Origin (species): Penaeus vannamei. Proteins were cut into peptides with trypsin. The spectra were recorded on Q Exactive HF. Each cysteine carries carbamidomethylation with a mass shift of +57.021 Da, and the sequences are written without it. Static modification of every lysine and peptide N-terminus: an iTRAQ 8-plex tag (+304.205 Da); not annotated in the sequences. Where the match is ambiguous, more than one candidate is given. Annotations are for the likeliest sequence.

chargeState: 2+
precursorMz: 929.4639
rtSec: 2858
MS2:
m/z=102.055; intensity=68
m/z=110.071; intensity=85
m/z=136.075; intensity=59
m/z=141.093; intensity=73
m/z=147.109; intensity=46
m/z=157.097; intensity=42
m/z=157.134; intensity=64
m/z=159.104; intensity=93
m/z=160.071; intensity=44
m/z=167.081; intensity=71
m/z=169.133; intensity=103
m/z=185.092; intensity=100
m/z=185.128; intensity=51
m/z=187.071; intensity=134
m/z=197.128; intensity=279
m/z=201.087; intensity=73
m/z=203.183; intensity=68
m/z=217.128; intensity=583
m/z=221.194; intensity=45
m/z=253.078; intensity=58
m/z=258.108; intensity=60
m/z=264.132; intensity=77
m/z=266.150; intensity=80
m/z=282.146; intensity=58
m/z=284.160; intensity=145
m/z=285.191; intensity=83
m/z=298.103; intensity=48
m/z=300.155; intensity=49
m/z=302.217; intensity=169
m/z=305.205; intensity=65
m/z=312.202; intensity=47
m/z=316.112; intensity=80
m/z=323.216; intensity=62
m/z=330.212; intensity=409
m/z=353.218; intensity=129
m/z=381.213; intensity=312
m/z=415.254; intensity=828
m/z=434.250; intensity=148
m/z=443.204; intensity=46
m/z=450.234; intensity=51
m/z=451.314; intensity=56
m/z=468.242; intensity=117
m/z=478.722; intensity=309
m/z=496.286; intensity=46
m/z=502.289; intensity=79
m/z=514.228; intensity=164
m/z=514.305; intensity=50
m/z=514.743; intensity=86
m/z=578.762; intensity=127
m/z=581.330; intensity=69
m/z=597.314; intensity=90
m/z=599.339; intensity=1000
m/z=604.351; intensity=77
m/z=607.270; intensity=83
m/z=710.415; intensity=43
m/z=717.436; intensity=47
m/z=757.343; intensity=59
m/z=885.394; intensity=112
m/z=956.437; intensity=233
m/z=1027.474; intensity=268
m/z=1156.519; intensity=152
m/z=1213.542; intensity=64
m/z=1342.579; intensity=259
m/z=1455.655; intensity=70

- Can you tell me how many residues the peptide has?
  Residue count: 14.

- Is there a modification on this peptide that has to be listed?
  No reportable modification.

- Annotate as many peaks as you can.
  - b1 +E, 434.250
- b2 +Y, 597.314
- b3 +C, 757.343
- b4 +Q, 885.394
- b5 +A, 956.437
- b6 +A, 1027.474
- b7 +E, 1156.519
- b8 +G, 1213.542
- b9 +E, 1342.579
- b10 +L, 1455.655
- y1-H2O, 102.055
- Y immonium, 136.075

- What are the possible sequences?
  EYCQAAEGELVAIT
How sure: 99%